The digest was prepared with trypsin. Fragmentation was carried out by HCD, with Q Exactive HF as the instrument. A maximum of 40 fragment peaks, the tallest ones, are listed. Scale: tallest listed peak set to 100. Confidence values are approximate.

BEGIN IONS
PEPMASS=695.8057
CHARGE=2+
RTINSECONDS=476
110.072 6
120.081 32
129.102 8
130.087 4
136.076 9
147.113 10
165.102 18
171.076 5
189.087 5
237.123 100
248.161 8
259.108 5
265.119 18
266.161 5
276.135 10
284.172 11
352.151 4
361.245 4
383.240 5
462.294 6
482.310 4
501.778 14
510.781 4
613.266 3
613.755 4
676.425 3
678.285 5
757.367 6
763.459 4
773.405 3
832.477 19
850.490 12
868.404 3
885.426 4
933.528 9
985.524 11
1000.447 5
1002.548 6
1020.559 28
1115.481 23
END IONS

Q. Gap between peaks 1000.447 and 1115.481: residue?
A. Observed difference: 115.034. Matching residue: aspartate (D). Residue mass: 115.027.

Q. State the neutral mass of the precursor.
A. A neutral mass of 1389.597 Da follows from (m/z − 1.00728) × 2.

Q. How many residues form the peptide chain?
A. The peptide is 11 residues long.

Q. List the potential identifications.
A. FQDDQC[+57.0215]DVVHK
Confidence: 0.99
Other candidates: n/a

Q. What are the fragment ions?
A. [(110.072, "H immonium"), (120.081, "F immonium"), (129.102, "y1-H2O+"), (130.087, "y1-NH3+"), (147.113, "y1+"), (259.108, "b2-NH3+"), (266.161, "y2-H2O+"), (276.135, "b2+"), (284.172, "y2+"), (383.240, "y3+"), (482.310, "y4+"), (613.266, "y10-H2O++"), (613.755, "b10-H2O++"), (757.367, "y6+"), (868.404, "y7-NH3+"), (885.426, "y7+"), (1000.447, "y8+"), (1115.481, "y9+")]

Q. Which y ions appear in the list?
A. y1, y2, y3, y4, y6, y7, y8 and y9.

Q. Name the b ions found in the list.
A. b2.

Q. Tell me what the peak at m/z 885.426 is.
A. Ion: y7+. m/z: 885.426. Corresponds to the last 7 residues (QCDVVHK), charge 1+.